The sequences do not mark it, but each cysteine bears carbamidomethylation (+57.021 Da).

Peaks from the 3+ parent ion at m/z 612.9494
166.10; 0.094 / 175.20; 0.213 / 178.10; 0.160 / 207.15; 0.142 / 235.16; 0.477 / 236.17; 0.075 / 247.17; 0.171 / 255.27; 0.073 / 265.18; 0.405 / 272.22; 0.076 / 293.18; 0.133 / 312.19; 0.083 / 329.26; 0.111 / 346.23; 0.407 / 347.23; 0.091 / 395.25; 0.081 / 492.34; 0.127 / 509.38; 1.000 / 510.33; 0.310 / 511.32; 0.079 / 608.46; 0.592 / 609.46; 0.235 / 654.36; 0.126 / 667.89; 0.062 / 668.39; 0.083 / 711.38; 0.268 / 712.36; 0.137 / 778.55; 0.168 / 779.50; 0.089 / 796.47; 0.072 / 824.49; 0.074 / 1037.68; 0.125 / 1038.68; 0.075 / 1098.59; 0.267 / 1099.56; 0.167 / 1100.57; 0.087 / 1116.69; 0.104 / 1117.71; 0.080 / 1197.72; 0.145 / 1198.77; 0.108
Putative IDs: {"EYLPHCGSDGIVYGNR": 0.50, "EYIPHCGSDGIVYGNR": 0.50}
Leucine and isoleucine cannot be told apart here.
Measured neutral mass: 1835.826 Da
Fragment assignments under the best match:
| m/z | ion |
|---|---|
| 175.20 | y(1) |
| 255.27 | y(4)++ |
| 265.18 | a(2) |
| 272.22 | y(2)-NH3 |
| 293.18 | b(2) |
| 329.26 | y(3)-NH3 |
| 346.23 | y(3) |
| 492.34 | y(4)-NH3 |
| 509.38 | y(4) |
| 510.33 | y(4) M+1 |
| 608.46 | y(5) |
| 609.46 | y(5) M+1 |
| 667.89 | y(12)++ |
| 778.55 | y(7) |
| 779.50 | y(7) M+1 |
| 1037.68 | y(10) |
| 1038.68 | y(10) M+1 |
| 1098.59 | b(10)-H2O |
| 1099.56 | b(10)-H2O M+1 |
| 1116.69 | b(10) |
| 1117.71 | b(10) M+1 |
| 1197.72 | y(11) |
| 1198.77 | y(11) M+1 |

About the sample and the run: Protein digestion was performed with trypsin. Fragmentation mode: HCD. Fragments were measured at unit resolution, so match them within 0.5 m/z.